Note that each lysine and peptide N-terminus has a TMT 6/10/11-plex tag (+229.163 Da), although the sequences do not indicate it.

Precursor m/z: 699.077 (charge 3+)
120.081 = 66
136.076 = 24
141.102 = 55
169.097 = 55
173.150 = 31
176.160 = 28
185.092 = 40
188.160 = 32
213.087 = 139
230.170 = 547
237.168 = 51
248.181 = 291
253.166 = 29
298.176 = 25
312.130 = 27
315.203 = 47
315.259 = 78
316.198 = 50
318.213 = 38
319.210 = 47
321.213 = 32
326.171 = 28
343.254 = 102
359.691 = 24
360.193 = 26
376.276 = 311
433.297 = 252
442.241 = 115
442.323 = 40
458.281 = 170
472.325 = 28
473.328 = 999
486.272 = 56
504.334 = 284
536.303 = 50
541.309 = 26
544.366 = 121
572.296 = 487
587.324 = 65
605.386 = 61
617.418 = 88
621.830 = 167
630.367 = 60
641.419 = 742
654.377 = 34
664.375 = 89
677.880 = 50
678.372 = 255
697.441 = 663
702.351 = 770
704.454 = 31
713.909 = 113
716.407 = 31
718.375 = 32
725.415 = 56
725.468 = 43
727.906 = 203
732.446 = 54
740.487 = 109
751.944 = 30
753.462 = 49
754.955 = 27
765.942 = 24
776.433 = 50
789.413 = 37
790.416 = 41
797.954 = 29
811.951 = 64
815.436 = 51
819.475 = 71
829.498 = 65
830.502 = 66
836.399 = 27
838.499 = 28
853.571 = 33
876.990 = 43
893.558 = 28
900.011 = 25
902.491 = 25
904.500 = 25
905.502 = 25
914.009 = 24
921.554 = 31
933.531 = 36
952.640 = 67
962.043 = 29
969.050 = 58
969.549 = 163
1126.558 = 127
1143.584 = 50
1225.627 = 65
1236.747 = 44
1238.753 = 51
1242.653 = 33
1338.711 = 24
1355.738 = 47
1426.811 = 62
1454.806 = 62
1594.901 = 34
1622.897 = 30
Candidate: IDEDLRGDVIVPAPK (99%)
Molecular formula: C88[13C]8H161N21[15N]2O28
Monoisotopic mass: 2094.2090 Da
Matched intensity: 68%
Backbone bonds with an ion: 13 of 14
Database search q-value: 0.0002
Protein match: Calcium-dependent secretion activator (Cadps, Q9NHE5)
Species: Drosophila melanogaster
Observed mass: 2094.209 Da
Fragment assignments: 141.102: int(PA-CO), 169.097: int(PA), 230.170: tag ion, 237.168: y2²⁺, 315.259: a1, 321.213: y4²⁺, 343.254: b1, 376.276: y1, 442.241: int(DLRG), 458.281: b2, 473.328: y2, 486.272: b6²⁺, 544.366: y3, 572.296: b8²⁺, 587.324: b3, 621.830: b9²⁺, 641.419: y4, 678.372: b10²⁺, 697.441: y11²⁺, 702.351: b4, 727.906: b11²⁺, 740.487: y5, 754.955: y12²⁺, 776.433: b12²⁺, 811.951: b13²⁺, 815.436: b5, 819.475: y13²⁺, 853.571: y6, 876.990: y14²⁺, 952.640: y7, 1126.558: b8-NH3, 1143.584: b8, 1225.627: b9-NH3, 1242.653: b9, 1338.711: b10-NH3, 1355.738: b10, 1426.811: a11, 1454.806: b11, 1594.901: a13, 1622.897: b13

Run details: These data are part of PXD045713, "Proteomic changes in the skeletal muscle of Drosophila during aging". Organism(s): Drosophila melanogaster. Recorded for this sample: run type: fraction series; strain: w1118; material: thorax (skeletal muscle), male; mixed conditions: age 1 week and 8 weeks; fraction: 12. Digestion of the proteins employed trypsin. Which instrument and fragmentation? Orbitrap Fusion and HCD.